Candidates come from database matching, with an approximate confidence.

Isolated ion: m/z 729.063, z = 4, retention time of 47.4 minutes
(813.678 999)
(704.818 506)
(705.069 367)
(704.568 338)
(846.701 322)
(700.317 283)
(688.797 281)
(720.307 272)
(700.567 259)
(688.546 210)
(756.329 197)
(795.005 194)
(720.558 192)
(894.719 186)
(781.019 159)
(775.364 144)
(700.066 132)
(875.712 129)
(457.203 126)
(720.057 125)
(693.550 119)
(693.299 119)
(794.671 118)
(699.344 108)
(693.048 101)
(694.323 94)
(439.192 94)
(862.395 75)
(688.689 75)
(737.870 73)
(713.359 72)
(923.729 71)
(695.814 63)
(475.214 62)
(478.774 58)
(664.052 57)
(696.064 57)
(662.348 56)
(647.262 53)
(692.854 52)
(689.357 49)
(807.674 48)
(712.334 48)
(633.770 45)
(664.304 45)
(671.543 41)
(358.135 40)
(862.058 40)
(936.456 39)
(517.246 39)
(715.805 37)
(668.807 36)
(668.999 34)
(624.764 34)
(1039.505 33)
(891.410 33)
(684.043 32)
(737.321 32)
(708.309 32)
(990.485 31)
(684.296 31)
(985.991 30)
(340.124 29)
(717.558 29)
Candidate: SGSGSVGN[+0.9840]GSSRYS[+79.9663]PSQNS[+79.9663]PIHHIPSR, possible
Precursor neutral mass: 2912.223 Da
Peak assignments: 358.135 b5-H2O, 457.203 b6-H2O, 475.214 b6, 478.774 y8²⁺, 517.246 y13³⁺, 633.770 b14-H3PO4²⁺, 647.262 b8, 693.048 y25⁴⁺, 693.299 y25⁴⁺+i, 693.550 y25⁴⁺+2i, 704.568 parent-H3PO4⁴⁺, 704.818 parent-H3PO4⁴⁺+i, 705.069 parent-H3PO4⁴⁺+2i, 708.309 y17³⁺, 737.321 y18³⁺, 756.329 y19³⁺, 775.364 y13²⁺, 794.671 y20³⁺, 795.005 y20³⁺+i, 813.678 y21³⁺, 846.701 y22³⁺, 875.712 y23³⁺, 891.410 y15-H3PO4²⁺, 894.719 y24³⁺, 923.729 y25³⁺

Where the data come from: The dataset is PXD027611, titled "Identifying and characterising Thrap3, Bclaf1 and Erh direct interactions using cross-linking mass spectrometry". The biological source of the sample is Mus musculus. Sample details: strain: mouse embryonic stem cells; material: nuclear extract; treatment: DSSO cross-linking; extract: anti-ARID1A immunoprecipitation, high-pH reversed-phase fractionated. The sample was digested using trypsin. Spectra were recorded on Orbitrap Fusion Lumos using CID fragmentation.